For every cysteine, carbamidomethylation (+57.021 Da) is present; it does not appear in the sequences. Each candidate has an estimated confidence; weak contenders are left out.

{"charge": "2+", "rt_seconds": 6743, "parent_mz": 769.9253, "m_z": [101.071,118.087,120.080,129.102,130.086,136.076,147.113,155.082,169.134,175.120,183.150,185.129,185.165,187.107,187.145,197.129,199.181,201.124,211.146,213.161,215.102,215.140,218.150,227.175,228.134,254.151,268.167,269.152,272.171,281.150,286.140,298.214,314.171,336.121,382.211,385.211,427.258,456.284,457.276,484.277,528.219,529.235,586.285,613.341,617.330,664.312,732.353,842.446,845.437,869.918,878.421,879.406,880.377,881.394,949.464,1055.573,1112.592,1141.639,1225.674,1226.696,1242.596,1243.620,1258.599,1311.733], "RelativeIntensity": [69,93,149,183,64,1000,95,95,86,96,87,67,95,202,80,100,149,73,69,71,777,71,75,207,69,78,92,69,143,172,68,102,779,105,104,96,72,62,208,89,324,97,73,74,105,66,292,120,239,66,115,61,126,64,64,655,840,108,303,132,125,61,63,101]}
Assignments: 147.11: y1 +K; 218.15: y2 +A; 617.33: y6; 732.35: y7 +D; 845.44: y8 +I; 1055.57: y10 +PL; 1112.59: y11 +G; 1225.67: y12 +L; 613.34: y12²⁺; 215.10: b2 +DV; 314.17: b3 +V; 427.26: b4 +L; 484.28: b5 +G; 129.10: y1-H2O; 130.09: y1-NH3; 201.12: y2-NH3; 187.11: a2; 456.28: a5; 155.08: int(GP); 183.15: int(PL-CO); 185.17: int(VL-CO); 199.18: int(LI-CO); 211.15: int(PL); 213.16: int(VL); 227.18: int(LI); 268.17: int(LGP)
Proposed sequence: DVVLGPLIDDNAVAK
Reliability: 99%
Mods: none
Monoisotopic mass: 1537.8352 Da
Matched intensity: 55%
Bonds covered: 9 of 14
Order not fixed by the main ion series: D1-V2, P6-L7, D10-V13

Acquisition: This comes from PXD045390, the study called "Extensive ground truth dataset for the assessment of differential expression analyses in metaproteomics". Digestion: trypsin. Instrument used: Orbitrap Exploris 480. Fragmentation used: HCD.